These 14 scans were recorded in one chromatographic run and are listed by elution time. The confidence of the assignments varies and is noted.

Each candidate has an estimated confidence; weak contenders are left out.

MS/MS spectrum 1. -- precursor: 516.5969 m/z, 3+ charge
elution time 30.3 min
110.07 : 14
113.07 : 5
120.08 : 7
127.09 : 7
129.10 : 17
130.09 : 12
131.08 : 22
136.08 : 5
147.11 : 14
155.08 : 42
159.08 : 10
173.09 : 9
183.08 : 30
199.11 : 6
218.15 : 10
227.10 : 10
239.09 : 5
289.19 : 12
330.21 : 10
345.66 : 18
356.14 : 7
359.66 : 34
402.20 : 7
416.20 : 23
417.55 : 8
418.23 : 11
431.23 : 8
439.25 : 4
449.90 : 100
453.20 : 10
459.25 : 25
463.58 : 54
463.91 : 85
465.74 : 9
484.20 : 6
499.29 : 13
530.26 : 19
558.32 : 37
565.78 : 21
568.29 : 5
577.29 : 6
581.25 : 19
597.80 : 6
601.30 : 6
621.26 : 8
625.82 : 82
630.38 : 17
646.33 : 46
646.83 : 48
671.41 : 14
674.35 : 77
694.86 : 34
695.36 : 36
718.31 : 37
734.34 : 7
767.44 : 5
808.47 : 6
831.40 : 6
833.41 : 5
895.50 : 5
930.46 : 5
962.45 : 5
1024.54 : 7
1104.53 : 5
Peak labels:
| m/z | ion |
|---|---|
| 110.07 | imm H |
| 129.10 | y1-H2O |
| 130.09 | y1-NH3 |
| 147.11 | y1 |
| 173.09 | a2 |
| 183.08 | b2-H2O |
| 218.15 | y2 |
| 289.19 | y3 |
| 356.14 | internal-PEE |
| 417.55 | y11^3 |
| 418.23 | y4 |
| 439.25 | y8-H2O^2 |
| 449.90 | y12^3 |
| 453.20 | internal-PPEE |
| 484.20 | internal-PEEQ |
| 499.29 | y5-H2O |
| 565.78 | b10^2 |
| 568.29 | y10-H2O^2 |
| 577.29 | y10^2 |
| 581.25 | internal-PPEEQ |
| 621.26 | internal-PEEQH |
| 625.82 | y11^2 |
| 630.38 | y6 |
| 674.35 | y12^2 |
| 718.31 | internal-PPEEQH |
| 734.34 | internal-PEEQHL |
| 767.44 | y7 |
| 895.50 | y8 |
| 1024.54 | y9 |
Candidates, best first:
1. [Acetyl]-SAPPEEQHLVEAAK - 90%

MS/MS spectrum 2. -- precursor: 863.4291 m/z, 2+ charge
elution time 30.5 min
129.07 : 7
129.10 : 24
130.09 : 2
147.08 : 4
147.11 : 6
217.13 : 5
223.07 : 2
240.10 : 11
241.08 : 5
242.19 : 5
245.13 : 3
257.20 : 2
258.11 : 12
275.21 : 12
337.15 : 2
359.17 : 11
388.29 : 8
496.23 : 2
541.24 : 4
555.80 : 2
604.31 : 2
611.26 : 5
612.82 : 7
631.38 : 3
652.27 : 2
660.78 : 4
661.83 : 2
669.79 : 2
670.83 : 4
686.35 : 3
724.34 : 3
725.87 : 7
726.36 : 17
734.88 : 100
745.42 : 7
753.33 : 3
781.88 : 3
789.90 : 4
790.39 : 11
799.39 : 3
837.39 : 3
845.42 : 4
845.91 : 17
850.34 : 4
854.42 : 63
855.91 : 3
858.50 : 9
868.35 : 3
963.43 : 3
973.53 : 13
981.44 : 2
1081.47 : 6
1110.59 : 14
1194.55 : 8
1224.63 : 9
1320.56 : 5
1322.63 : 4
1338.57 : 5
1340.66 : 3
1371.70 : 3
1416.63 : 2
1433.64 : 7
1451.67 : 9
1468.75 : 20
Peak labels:
| m/z | ion |
|---|---|
| 129.10 | y1-H2O |
| 130.09 | y1-NH3 |
| 147.11 | y1 |
| 217.13 | internal-PF-CO |
| 240.10 | b2-H2O |
| 241.08 | b2-NH3 |
| 242.19 | internal-LK |
| 245.13 | internal-PF |
| 257.20 | y2-H2O |
| 258.11 | b2 |
| 275.21 | y2 |
| 337.15 | b3-H2O |
| 359.17 | internal-PFN |
| 388.29 | y3 |
| 496.23 | internal-PFNH |
| 555.80 | y9^2 |
| 604.31 | y10-NH3^2 |
| 611.26 | internal-PFNHD |
| 612.82 | y10^2 |
| 631.38 | y5 |
| 660.78 | b11-H2O^2 |
| 669.79 | b11^2 |
| 686.35 | y11^2 |
| 724.34 | internal-PFNHDI |
| 725.87 | y12-H2O^2 |
| 726.36 | y12-NH3^2 |
| 734.88 | y12^2 |
| 745.42 | y6 |
| 753.33 | b6 |
| 789.90 | y13-H2O^2 |
| 850.34 | b7-H2O |
| 854.42 | prec-H2O^2 |
| 858.50 | y7 |
| 868.35 | b7 |
| 963.43 | b8-H2O |
| 973.53 | y8 |
| 981.44 | b8 |
| 1110.59 | y9 |
| 1224.63 | y10 |
| 1320.56 | b11-H2O |
| 1338.57 | b11 |
| 1371.70 | y11 |
| 1433.64 | b12-H2O |
| 1468.75 | y12 |
Candidates, best first:
1. EQPFNHDINNELKK - 99%

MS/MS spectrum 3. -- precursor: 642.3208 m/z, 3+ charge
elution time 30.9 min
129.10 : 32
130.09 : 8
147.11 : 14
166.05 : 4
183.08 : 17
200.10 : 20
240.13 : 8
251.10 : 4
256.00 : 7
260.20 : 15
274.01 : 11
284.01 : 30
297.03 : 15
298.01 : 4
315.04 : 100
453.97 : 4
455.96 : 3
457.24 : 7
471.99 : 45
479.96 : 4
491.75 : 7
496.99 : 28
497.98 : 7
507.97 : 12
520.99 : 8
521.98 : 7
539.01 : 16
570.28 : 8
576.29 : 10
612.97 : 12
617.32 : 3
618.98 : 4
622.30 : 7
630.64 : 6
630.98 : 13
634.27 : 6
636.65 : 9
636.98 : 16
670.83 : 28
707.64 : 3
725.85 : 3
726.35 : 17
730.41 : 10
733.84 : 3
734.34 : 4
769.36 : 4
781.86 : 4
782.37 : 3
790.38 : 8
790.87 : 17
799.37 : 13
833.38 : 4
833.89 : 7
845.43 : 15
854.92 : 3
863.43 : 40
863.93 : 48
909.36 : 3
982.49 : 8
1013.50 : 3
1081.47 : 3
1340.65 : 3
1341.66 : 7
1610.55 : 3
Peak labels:
| m/z | ion |
|---|---|
| 129.10 | y1-H2O |
| 130.09 | y1-NH3 |
| 147.11 | y1 |
| 183.08 | b2-NH3 |
| 200.10 | b2 |
| 260.20 | y2 |
| 457.24 | b4 |
| 491.75 | y8^2 |
| 617.32 | y5 |
| 622.30 | y10^2 |
| 636.65 | prec-NH3^3 |
| 636.98 | prec-NH3^3+i |
| 670.83 | y11^2 |
| 725.85 | y12-H2O^2 |
| 726.35 | y12-NH3^2 |
| 730.41 | y6 |
| 790.38 | y13-H2O^2 |
| 790.87 | y13-NH3^2 |
| 799.37 | y13^2 |
| 833.38 | b14^2 |
| 833.89 | b14^2+i |
| 845.43 | y7 |
| 854.92 | y14-NH3^2 |
| 863.43 | y14^2 |
| 863.93 | y14^2+i |
| 982.49 | y8 |
| 1340.65 | y11 |
Candidates, best first:
1. AQKEQPFNHDINNELK - 99%

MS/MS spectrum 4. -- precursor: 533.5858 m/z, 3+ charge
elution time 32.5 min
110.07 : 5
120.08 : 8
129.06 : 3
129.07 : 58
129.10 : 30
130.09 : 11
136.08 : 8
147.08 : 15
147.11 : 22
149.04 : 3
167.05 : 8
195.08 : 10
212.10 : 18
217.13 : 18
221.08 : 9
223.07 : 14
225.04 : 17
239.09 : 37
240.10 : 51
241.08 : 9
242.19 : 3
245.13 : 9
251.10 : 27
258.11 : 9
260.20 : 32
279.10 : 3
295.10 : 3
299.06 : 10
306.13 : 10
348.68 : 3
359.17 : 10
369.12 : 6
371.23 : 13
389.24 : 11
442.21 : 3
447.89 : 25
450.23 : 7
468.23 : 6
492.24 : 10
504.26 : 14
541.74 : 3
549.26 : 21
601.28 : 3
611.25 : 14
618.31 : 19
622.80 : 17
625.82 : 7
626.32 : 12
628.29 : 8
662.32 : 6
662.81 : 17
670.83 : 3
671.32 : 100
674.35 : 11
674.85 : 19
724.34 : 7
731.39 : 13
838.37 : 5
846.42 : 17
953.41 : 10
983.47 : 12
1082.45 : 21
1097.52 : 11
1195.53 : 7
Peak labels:
| m/z | ion |
|---|---|
| 110.07 | imm H |
| 120.08 | imm F |
| 129.10 | y1-H2O |
| 130.09 | y1-NH3 |
| 147.11 | y1 |
| 217.13 | internal-PF-CO |
| 240.10 | b2-H2O |
| 241.08 | b2-NH3 |
| 242.19 | y2-H2O |
| 245.13 | internal-PF |
| 258.11 | b2 |
| 260.20 | y2 |
| 359.17 | internal-PFN |
| 371.23 | y3-H2O |
| 389.24 | y3 |
| 447.89 | y11^3 |
| 492.24 | y8^2 |
| 504.26 | y4 |
| 549.26 | y9^2 |
| 601.28 | y5-NH3 |
| 611.25 | internal-PFNHD |
| 618.31 | y5 |
| 622.80 | y10^2 |
| 662.32 | y11-H2O^2 |
| 662.81 | y11-NH3^2 |
| 671.32 | y11^2 |
| 724.34 | internal-PFNHDI |
| 731.39 | y6 |
| 846.42 | y7 |
| 983.47 | y8 |
| 1097.52 | y9 |
Candidates, best first:
1. EQPFNHDINN[Deamidated]ELK - 98%

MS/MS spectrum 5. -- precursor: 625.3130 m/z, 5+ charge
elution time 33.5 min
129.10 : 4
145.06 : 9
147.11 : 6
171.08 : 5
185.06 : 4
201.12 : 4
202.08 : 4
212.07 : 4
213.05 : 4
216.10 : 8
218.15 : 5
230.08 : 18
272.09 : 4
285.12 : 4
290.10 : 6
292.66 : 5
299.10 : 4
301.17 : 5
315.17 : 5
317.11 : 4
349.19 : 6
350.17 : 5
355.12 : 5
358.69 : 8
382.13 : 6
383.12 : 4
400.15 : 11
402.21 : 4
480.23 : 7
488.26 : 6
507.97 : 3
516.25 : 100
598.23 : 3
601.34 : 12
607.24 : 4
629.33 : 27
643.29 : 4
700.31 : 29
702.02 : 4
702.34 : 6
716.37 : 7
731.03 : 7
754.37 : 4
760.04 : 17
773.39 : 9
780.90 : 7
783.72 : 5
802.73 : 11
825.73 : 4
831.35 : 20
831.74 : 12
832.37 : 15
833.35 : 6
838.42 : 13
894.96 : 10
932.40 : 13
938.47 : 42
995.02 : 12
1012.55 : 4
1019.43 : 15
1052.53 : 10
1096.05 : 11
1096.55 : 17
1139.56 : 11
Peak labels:
| m/z | ion |
|---|---|
| 129.10 | y1-H2O |
| 145.06 | internal-GS |
| 147.11 | y1 |
| 201.12 | internal-IS |
| 202.08 | internal-SN |
| 216.10 | internal-SGA |
| 272.09 | internal-SSD-H2O |
| 290.10 | internal-SSD |
| 350.17 | b7-NH3^2 |
| 358.69 | b7^2 |
| 402.21 | b4 |
| 488.26 | a5 |
| 516.25 | b5 |
| 601.34 | a6 |
| 629.33 | b6 |
| 702.02 | y17^3 |
| 716.37 | b7 |
| 731.03 | y18^3 |
| 760.04 | y19^3 |
| 773.39 | b8 |
| 780.90 | y12^2 |
| 783.72 | y20^3 |
| 802.73 | y21^3 |
| 831.74 | y22^3 |
| 838.42 | y13^2 |
| 894.96 | y14^2 |
| 938.47 | y15^2 |
| 995.02 | y16^2 |
| 1052.53 | y17^2 |
| 1096.05 | y18^2 |
| 1096.55 | y18^2+i |
| 1139.56 | y19^2 |
Candidates, best first:
1. RTGSNISGASSDISLDEQYKHQLEETKK picked at isotope +1 - 90%

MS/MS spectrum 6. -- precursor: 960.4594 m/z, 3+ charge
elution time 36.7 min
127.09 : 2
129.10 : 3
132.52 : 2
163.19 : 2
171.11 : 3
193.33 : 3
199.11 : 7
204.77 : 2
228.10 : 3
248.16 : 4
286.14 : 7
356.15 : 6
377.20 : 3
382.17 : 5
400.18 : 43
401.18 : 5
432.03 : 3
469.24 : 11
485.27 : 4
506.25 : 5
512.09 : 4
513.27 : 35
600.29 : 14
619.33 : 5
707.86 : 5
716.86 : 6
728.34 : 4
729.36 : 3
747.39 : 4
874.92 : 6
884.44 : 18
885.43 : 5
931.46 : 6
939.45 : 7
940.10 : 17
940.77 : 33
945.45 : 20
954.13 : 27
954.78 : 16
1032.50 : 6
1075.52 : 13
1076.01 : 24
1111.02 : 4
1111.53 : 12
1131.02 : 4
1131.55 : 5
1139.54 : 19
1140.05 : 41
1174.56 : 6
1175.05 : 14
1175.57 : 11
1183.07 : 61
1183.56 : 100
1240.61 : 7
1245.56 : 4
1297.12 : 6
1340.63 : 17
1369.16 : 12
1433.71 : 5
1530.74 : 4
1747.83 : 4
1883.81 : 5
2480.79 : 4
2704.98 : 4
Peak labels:
| m/z | ion |
|---|---|
| 129.10 | y1-H2O |
| 248.16 | y2 |
| 377.20 | y3 |
| 506.25 | y4 |
| 619.33 | y5 |
| 707.86 | y11-H2O^2 |
| 716.86 | y11^2 |
| 747.39 | y6 |
| 884.44 | y7 |
| 954.78 | prec-NH3^3 |
| 1075.52 | y18^2 |
| 1076.01 | y18^2+i |
| 1111.02 | y19^2 |
| 1111.53 | y19^2+i |
| 1131.02 | b21^2 |
| 1139.54 | y20^2 |
| 1140.05 | y20^2+i |
| 1174.56 | y21-NH3^2 |
| 1183.07 | y21^2 |
| 1183.56 | y21^2+i |
| 1530.74 | y12-NH3 |
| 1747.83 | y14 |
Candidates, best first:
1. [Acetyl]-TGSNISGASSDISLDEQYKHQLEETK - 90%

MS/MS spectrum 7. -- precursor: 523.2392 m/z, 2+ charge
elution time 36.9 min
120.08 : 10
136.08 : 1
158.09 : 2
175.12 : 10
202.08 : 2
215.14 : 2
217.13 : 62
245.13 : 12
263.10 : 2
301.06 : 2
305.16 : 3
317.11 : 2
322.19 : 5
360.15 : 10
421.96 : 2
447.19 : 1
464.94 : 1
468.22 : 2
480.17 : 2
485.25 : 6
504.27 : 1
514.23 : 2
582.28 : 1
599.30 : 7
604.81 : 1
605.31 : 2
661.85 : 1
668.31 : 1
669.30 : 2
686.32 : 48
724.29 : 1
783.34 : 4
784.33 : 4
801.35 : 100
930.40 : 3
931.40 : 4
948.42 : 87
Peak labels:
| m/z | ion |
|---|---|
| 120.08 | imm F |
| 136.08 | imm Y |
| 158.09 | y1-NH3 |
| 175.12 | y1 |
| 202.08 | internal-SN |
| 217.13 | a2 |
| 245.13 | b2 |
| 263.10 | internal-FD |
| 305.16 | y2-NH3 |
| 317.11 | internal-DSN |
| 322.19 | y2 |
| 360.15 | b3 |
| 447.19 | b4 |
| 468.22 | y3-NH3 |
| 480.17 | internal-DSNY |
| 485.25 | y3 |
| 514.23 | prec-H2O^2 |
| 599.30 | y4 |
| 669.30 | y5-NH3 |
| 686.32 | y5 |
| 724.29 | b6 |
| 783.34 | y6-H2O |
| 784.33 | y6-NH3 |
| 801.35 | y6 |
| 931.40 | y7-NH3 |
| 948.42 | y7 |
Candidates, best first:
1. PFDSNYFR - 99%

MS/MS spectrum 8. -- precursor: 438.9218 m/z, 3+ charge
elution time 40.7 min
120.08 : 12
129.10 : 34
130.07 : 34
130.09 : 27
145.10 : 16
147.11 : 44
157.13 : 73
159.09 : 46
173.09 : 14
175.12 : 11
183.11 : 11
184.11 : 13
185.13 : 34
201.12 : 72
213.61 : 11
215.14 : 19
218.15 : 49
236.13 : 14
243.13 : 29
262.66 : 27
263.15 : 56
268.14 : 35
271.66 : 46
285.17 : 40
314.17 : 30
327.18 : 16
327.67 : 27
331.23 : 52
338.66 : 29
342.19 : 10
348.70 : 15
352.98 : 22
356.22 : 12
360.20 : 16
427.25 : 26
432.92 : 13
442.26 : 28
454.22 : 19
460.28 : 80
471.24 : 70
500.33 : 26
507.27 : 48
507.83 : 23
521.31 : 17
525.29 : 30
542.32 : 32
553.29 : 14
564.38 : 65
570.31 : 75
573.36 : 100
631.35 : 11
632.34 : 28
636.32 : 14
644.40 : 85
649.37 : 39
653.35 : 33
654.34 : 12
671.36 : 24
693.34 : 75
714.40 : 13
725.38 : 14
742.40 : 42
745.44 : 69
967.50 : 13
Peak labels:
| m/z | ion |
|---|---|
| 129.10 | y1-H2O |
| 130.09 | y1-NH3 |
| 145.10 | internal-TA-CO |
| 147.11 | y1 |
| 157.13 | internal-AL-CO |
| 159.09 | imm W |
| 173.09 | internal-TA |
| 185.13 | internal-AL |
| 201.12 | y2-NH3 |
| 215.14 | internal-LE-CO |
| 218.15 | y2 |
| 236.13 | b3^2 |
| 243.13 | internal-LE |
| 268.14 | b2-NH3 |
| 285.17 | b2 |
| 314.17 | internal-ALE |
| 327.18 | b5-H2O^2 |
| 327.67 | b5-NH3^2 |
| 331.23 | y3 |
| 356.22 | internal-LEL |
| 427.25 | internal-ALEL |
| 432.92 | prec-H2O^3 |
| 442.26 | y4-H2O |
| 454.22 | b3-NH3 |
| 460.28 | y4 |
| 471.24 | b3 |
| 542.32 | a4 |
| 553.29 | b4-NH3 |
| 570.31 | b4 |
| 573.36 | y5 |
| 644.40 | y6 |
| 653.35 | b5-H2O |
| 671.36 | b5 |
| 714.40 | a6 |
| 725.38 | b6-NH3 |
| 742.40 | b6 |
| 745.44 | y7 |
| 967.50 | b8-NH3 |
Candidates, best first:
1. QRWVTALELAK - 99%

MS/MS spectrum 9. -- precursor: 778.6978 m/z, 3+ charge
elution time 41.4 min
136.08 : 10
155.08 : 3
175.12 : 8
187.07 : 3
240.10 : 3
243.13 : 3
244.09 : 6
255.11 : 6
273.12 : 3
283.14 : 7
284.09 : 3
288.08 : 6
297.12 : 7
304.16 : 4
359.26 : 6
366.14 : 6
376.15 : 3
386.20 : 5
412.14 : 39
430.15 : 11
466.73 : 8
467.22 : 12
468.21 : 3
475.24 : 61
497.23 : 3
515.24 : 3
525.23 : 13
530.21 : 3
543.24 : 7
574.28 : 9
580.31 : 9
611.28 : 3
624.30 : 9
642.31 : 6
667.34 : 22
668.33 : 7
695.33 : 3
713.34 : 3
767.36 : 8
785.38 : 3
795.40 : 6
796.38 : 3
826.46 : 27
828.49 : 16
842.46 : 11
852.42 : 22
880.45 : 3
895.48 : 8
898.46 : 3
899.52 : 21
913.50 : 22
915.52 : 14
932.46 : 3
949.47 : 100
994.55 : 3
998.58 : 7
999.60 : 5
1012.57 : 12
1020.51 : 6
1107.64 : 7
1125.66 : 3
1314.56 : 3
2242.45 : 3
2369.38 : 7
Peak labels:
| m/z | ion |
|---|---|
| 136.08 | imm Y |
| 155.08 | internal-PG |
| 175.12 | y1 |
| 187.07 | internal-EG |
| 243.13 | internal-LE |
| 244.09 | internal-N[Deamidated]Q |
| 255.11 | b4-H2O |
| 273.12 | b4 |
| 283.14 | internal-PGQ |
| 288.08 | internal-GDD |
| 304.16 | y2 |
| 386.20 | b5 |
| 466.73 | y8-NH3^2 |
| 467.22 | y3 |
| 475.24 | y8^2 |
| 580.31 | y4 |
| 611.28 | b7-H2O |
| 667.34 | y5 |
| 767.36 | b9-H2O |
| 785.38 | b9 |
| 795.40 | y6 |
| 852.42 | y7 |
| 880.45 | b10-H2O |
| 898.46 | b10 |
| 949.47 | y8 |
| 1020.51 | y9 |
| 1314.56 | b14 |
Candidates, best first:
1. GGSALN[Deamidated]QGVLEGDDAPGQSLYER - 55%
2. GGSALNQ[Deamidated]GVLEGDDAPGQSLYER - 40%
The doubt is over which residue is modified.

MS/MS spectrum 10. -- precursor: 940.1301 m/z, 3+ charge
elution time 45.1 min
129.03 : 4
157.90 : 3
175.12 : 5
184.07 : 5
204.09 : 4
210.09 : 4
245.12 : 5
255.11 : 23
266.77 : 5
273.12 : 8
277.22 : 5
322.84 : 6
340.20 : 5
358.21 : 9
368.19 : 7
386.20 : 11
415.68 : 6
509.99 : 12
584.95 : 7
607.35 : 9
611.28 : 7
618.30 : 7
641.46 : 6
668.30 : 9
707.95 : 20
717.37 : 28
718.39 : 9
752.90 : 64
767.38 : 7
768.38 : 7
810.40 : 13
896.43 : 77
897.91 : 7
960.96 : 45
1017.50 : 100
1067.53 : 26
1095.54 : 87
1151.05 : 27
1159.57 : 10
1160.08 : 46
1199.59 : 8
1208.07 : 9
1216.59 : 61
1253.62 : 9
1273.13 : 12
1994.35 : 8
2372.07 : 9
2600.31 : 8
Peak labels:
| m/z | ion |
|---|---|
| 175.12 | y1 |
| 184.07 | b3-H2O |
| 245.12 | a4 |
| 255.11 | b4-H2O |
| 273.12 | b4 |
| 358.21 | a5 |
| 368.19 | b5-H2O |
| 386.20 | b5 |
| 611.28 | b7-NH3 |
| 668.30 | b8-NH3 |
| 717.37 | y12^2 |
| 752.90 | y13^2 |
| 767.38 | b9-NH3 |
| 768.38 | b9-NH3+i |
| 810.40 | y14^2 |
| 896.43 | y16^2 |
| 960.96 | y17^2 |
| 1017.50 | y18^2 |
| 1095.54 | y20^2 |
| 1151.05 | y21-NH3^2 |
| 1159.57 | y21^2 |
| 1160.08 | y21^2+i |
| 1208.07 | y22-NH3^2 |
| 1216.59 | y22^2 |
| 1273.13 | y23^2 |
Candidates, best first:
1. GGSALNQGVLEGDDAPGQSLYERLSQR picked at isotope +1 - 90%

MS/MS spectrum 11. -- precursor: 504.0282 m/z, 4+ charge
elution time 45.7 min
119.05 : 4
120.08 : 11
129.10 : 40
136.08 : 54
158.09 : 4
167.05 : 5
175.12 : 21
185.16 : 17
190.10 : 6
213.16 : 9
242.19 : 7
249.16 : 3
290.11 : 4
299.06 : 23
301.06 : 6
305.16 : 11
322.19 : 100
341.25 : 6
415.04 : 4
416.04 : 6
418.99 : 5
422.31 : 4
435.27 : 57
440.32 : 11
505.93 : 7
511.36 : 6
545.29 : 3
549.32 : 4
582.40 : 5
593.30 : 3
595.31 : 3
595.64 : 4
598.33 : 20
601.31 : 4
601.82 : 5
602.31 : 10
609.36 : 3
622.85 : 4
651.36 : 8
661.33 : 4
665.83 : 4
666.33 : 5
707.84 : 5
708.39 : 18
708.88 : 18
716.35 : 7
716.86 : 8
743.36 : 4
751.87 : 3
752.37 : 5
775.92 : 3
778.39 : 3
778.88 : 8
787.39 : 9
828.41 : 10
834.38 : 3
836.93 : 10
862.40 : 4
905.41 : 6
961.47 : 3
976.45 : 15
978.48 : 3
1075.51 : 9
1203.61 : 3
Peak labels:
| m/z | ion |
|---|---|
| 120.08 | imm F |
| 136.08 | imm Y |
| 158.09 | y1-NH3 |
| 175.12 | y1 |
| 185.16 | a2 |
| 213.16 | b2 |
| 242.19 | internal-LK |
| 305.16 | y2-NH3 |
| 322.19 | y2 |
| 341.25 | b3 |
| 422.31 | b4-H2O |
| 435.27 | y3 |
| 440.32 | b4 |
| 511.36 | b5 |
| 549.32 | b10^2 |
| 582.40 | b6 |
| 598.33 | y4 |
| 622.85 | b11^2 |
| 651.36 | b12^2 |
| 665.83 | y10^2 |
| 666.33 | y10^2+i |
| 707.84 | y11-NH3^2 |
| 708.39 | b13^2 |
| 708.88 | b13^2+i |
| 716.35 | y11^2 |
| 716.86 | y11^2+i |
| 743.36 | y12-NH3^2 |
| 751.87 | y12^2 |
| 752.37 | y6-NH3 |
| 778.39 | y13-H2O^2 |
| 778.88 | y13-NH3^2 |
| 787.39 | y13^2 |
| 828.41 | y14-NH3^2 |
| 836.93 | y14^2 |
Candidates, best first:
1. VLKVAATEREFGNYLFR - 99%

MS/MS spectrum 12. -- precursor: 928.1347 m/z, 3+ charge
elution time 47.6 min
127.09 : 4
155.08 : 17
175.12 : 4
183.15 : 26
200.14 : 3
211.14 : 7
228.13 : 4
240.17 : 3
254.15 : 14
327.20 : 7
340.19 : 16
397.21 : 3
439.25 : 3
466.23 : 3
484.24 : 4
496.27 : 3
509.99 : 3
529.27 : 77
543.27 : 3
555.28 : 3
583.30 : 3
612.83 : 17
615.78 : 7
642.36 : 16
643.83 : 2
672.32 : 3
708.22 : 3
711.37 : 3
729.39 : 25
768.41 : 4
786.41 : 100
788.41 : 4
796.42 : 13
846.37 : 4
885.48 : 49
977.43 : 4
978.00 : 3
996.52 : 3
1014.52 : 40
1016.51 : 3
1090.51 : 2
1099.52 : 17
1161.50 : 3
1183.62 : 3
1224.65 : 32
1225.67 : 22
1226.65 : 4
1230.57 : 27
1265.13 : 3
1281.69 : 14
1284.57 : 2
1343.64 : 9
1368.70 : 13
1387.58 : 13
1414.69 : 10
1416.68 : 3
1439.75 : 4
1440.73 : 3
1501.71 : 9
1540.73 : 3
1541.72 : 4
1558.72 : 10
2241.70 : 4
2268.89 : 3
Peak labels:
| m/z | ion |
|---|---|
| 127.09 | a2 |
| 155.08 | b2 |
| 175.12 | y1 |
| 183.15 | internal-PI-CO |
| 211.14 | internal-PI |
| 254.15 | b3 |
| 340.19 | internal-PIE |
| 397.21 | internal-GPIE |
| 439.25 | internal-PIEV |
| 496.27 | internal-PIEVG |
| 529.27 | y5 |
| 543.27 | internal-PSTSGI |
| 583.30 | internal-PIEVGS |
| 612.83 | y12^2 |
| 642.36 | y6 |
| 711.37 | y7-H2O |
| 729.39 | y7 |
| 786.41 | y8 |
| 796.42 | b9 |
| 885.48 | y9 |
| 996.52 | y10-H2O |
| 1014.52 | y10 |
| 1099.52 | b12 |
| 1224.65 | y12 |
| 1230.57 | b13 |
| 1265.13 | y26^2 |
| 1281.69 | y13 |
| 1343.64 | b14 |
| 1368.70 | y14 |
| 1414.69 | b15 |
| 1439.75 | y15 |
| 1501.71 | b16 |
| 1540.73 | b17-H2O |
| 1541.72 | b17-H2O+i |
| 1558.72 | b17 |
Candidates, best first:
1. GPVPSTSGISSEMLASGPIEVGSLPAGER - 99%

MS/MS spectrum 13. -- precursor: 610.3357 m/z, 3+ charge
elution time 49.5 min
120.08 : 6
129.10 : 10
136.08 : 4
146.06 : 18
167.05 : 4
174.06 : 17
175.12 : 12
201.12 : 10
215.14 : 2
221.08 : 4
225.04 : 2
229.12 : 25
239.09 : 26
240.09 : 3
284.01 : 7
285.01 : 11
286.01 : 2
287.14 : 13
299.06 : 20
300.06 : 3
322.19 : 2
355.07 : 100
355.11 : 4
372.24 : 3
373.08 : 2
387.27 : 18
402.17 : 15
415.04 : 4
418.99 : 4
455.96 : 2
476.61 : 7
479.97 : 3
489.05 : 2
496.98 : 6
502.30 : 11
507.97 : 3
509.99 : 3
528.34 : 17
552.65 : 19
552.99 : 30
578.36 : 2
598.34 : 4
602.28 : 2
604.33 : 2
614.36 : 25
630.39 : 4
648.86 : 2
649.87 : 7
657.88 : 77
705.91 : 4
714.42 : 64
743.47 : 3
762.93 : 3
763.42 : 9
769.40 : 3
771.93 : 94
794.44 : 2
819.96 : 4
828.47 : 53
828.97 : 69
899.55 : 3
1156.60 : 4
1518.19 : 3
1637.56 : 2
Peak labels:
| m/z | ion |
|---|---|
| 146.06 | a1 |
| 174.06 | b1 |
| 175.12 | y1 |
| 201.12 | internal-IS |
| 229.12 | internal-LD |
| 287.14 | b2 |
| 372.24 | y6^2 |
| 387.27 | y3 |
| 402.17 | b3 |
| 476.61 | y13^3 |
| 502.30 | y4 |
| 528.34 | y9^2 |
| 552.65 | y15^3 |
| 552.99 | y15^3+i |
| 602.28 | b5 |
| 604.33 | prec-H2O^3 |
| 614.36 | y11^2 |
| 630.39 | y5 |
| 648.86 | y12-H2O^2 |
| 657.88 | y12^2 |
| 705.91 | y13-NH3^2 |
| 714.42 | y13^2 |
| 743.47 | y6 |
| 762.93 | y14-H2O^2 |
| 763.42 | y14-NH3^2 |
| 771.93 | y14^2 |
| 819.96 | y15-NH3^2 |
| 828.47 | y15^2 |
| 828.97 | y15^2+i |
Candidates, best first:
1. [Acetyl]-MLDISGDRGVLKDVIR - 99%

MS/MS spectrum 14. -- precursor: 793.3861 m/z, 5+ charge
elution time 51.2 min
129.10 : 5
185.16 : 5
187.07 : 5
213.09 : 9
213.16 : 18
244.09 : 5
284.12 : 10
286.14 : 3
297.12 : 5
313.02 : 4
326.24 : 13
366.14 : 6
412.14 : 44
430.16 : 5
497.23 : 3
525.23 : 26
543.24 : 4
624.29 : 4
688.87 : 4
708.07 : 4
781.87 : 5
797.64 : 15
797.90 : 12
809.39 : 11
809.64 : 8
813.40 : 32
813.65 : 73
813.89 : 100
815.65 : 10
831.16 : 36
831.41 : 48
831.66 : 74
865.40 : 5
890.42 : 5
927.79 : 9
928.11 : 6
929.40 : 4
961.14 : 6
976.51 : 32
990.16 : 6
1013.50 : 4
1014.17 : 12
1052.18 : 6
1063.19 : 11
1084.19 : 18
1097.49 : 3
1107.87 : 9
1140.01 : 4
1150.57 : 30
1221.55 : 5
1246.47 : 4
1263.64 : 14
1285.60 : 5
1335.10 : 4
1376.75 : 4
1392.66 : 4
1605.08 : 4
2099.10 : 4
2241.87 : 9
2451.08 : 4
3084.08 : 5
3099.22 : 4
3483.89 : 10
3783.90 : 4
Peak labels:
| m/z | ion |
|---|---|
| 129.10 | y1-H2O |
| 187.07 | b2 |
| 297.12 | b4-H2O |
| 412.14 | b5-H2O |
| 430.16 | b5 |
| 525.23 | b6-H2O |
| 543.24 | b6 |
| 624.29 | b7-H2O |
| 927.79 | y22^3 |
| 929.40 | y14^2 |
| 1013.50 | y25^3 |
| 1084.19 | y27^3 |
| 1107.87 | y28^3 |
Candidates, best first:
1. EGAGDLVAPDASVLVKYSGYLEHM[Oxidation]DRPFDSNYFRK - 60%
2. none of these - 40%

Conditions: Sample source (organism): Homo sapiens. For digestion, trypsin was used. Note that fragmentation was by HCD.